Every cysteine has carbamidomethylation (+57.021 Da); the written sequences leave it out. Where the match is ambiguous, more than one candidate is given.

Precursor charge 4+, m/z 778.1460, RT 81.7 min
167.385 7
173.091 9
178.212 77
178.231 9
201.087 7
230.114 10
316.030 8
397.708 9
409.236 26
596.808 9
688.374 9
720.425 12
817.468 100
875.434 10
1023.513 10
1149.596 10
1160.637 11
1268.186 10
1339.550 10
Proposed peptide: EAAENSLVAYK(gg)AASDIAMTELPPTHPIR, 60%
Observed mass: 3108.555 Da
Marked peaks: 720.425 [y6], 817.468 [y7], 409.236 [y7²⁺], 1160.637 [y10], 201.087 [b2], 173.091 [a2], 230.114 [int. AAS]

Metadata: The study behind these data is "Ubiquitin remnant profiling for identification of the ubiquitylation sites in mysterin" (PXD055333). Taxon: Homo sapiens. Sample conditions: strain: HEK293T; material: cells; genotype: mysterin wild type overexpression; extract: K-ε-GG ubiquitin remnant peptide enrichment. The digestion used trypsin. The spectra come from Orbitrap Fusion Lumos, and fragmentation was by HCD.